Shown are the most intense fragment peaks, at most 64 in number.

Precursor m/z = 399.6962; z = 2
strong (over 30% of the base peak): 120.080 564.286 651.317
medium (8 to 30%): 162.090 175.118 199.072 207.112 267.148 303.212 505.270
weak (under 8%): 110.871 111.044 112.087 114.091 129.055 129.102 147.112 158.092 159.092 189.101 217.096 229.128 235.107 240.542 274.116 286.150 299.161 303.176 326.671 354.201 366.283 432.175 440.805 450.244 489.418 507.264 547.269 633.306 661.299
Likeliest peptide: FSGGFGAR, high, 90%
Precursor mass error: -5.2 ppm
Intensity explained: 70%
Peaks accounted for: immonium F at 120.080, y6 at 564.286, y7 at 651.317, a2 at 207.112, y1 at 175.118, y3 at 303.176, b2 at 235.107, y5 at 507.264, y4 at 450.244, y7-H2O at 633.306, b3-H2O at 274.116, b2-H2O at 217.096, y1-NH3 at 158.092, y3-NH3 at 286.150, immonium R-NH3 at 112.087, y2-NH3 at 229.128

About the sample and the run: Sample organism: Homo sapiens. Fragment ions were generated by HCD.